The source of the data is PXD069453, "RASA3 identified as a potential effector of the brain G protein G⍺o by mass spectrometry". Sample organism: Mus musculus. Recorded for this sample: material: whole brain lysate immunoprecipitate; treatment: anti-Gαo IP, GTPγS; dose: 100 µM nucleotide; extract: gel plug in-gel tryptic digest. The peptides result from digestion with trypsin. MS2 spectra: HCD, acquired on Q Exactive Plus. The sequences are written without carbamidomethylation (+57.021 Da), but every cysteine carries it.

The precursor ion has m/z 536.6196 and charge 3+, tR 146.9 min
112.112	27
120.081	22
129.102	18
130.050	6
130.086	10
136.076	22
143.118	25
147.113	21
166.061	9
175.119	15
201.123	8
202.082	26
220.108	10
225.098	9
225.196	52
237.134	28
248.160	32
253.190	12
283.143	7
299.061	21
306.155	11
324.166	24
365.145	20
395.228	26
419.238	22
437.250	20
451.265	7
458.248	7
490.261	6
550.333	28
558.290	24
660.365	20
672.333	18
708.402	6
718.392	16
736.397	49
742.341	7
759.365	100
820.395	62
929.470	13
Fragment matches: Imm-F = 120.081; y1-H2O+ = 129.102; y1-NH3+ = 130.086; Imm-Y = 136.076; y1+ = 147.113; int SL = 201.123; int SN = 202.082; int HS = 225.098; b2+ = 237.134; y2+ = 248.160; b3-H2O+ = 306.155; b3+ = 324.166; int SNY = 365.145; y3+ = 395.228; b4-H2O+ = 419.238; b4+ = 437.250; int HSLL = 451.265; b5+ = 550.333; y4+ = 558.290; y5+ = 672.333; a7+ = 708.402; b7-H2O+ = 718.392; b7+ = 736.397; y6-NH3+ = 742.341; y6+ = 759.365; y8+ = 929.470
Sequence: VHSLLEGISNYFTK [firm, 99%]
Modifications: none; Elemental formula: C74H114N18O22; Precursor error: +0.9 ppm; Matched intensity: 68%; From protein: BTB/POZ domain-containing protein KCTD6 (Kctd6, Q8BNL5); Position in protein: 149-162; Protein's organism: Mus musculus; Residues the ladder does not order: V1-H2